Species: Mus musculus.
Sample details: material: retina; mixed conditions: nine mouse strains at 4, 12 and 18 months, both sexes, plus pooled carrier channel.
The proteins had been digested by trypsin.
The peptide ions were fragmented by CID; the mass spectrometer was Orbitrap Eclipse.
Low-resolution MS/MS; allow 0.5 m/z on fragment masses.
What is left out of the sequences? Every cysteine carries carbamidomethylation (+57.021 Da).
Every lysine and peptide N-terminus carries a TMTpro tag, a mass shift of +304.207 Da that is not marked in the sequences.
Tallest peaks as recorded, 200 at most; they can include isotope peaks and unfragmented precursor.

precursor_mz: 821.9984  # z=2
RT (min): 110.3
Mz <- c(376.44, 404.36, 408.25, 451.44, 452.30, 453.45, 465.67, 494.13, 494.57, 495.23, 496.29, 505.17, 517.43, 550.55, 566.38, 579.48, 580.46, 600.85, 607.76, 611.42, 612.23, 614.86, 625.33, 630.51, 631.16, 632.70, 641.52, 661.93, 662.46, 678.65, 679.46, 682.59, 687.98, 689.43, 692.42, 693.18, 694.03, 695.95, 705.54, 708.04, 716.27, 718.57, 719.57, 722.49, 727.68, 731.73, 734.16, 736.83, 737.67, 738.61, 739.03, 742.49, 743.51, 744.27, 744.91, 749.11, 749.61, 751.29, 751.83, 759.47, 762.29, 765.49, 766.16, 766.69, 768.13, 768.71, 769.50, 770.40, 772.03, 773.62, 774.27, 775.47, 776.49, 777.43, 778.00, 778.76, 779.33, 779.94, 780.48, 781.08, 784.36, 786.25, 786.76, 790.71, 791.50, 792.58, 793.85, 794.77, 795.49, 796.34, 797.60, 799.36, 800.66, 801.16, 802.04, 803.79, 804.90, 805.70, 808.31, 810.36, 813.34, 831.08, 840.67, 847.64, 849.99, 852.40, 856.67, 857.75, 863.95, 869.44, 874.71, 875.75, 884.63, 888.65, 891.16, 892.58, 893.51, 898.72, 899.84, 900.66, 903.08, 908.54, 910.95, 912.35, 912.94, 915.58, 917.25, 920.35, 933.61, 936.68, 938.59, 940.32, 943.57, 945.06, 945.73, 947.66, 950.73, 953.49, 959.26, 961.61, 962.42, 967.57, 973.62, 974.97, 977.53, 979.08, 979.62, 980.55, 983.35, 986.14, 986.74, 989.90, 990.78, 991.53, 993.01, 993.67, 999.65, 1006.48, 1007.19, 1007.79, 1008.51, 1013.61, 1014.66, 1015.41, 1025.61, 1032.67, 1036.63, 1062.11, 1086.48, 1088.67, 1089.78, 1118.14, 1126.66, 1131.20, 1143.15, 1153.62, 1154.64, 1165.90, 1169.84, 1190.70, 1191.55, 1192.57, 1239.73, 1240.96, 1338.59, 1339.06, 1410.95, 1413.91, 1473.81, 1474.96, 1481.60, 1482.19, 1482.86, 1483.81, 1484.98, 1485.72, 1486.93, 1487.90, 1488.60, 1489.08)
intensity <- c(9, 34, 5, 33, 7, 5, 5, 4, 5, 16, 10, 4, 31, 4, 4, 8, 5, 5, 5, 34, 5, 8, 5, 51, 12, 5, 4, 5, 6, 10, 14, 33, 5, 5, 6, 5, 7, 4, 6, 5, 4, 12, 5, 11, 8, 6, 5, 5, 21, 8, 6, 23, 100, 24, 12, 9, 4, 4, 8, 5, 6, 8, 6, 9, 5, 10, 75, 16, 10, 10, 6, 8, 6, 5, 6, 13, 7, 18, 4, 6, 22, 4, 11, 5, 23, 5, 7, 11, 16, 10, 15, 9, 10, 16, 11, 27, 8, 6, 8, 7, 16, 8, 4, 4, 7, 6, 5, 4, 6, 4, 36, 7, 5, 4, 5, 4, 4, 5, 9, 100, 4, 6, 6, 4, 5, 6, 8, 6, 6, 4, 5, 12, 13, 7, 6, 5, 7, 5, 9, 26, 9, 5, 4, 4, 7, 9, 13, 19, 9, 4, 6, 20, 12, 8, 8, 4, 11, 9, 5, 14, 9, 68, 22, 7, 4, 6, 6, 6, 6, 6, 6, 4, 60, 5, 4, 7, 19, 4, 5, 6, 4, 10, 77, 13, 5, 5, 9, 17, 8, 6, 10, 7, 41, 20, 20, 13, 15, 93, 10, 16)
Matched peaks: 743.51 is b4 | 900.66 is y5 | 1239.73 is y8 | 769.50 is y4 | 1013.61 is y6 | 1126.66 is y7 | 630.51 is b3 | 874.71 is b5 | 404.36 is b1 | 611.42 is y2 | 682.59 is y3 | 451.44 is y1 | 517.43 is b2 | 961.61 is b6 | 813.34 is prec-18^2 | 770.40 is y4 iso1 | 943.57 is b6-18 | 376.44 is a1 or y4-18^2 | 962.42 is b6 iso1 | 875.75 is b5 iso1 | 452.30 is y1 iso1 | 1032.67 is b7 | 856.67 is b5-18 | 612.23 is y2 iso1
Interpretation: VLLLMSACK - confident
Mods: only the fixed ones; Chemical formula: C61[13C]14H133N13[15N]4O18S2; Monoisotopic mass: 1641.9807 Da; From protein: Synaptoporin (Synpr, Q8BGN8); Organism: Mus musculus; Specificity: one end was not made by the enzyme; Order not shown by the fragments: none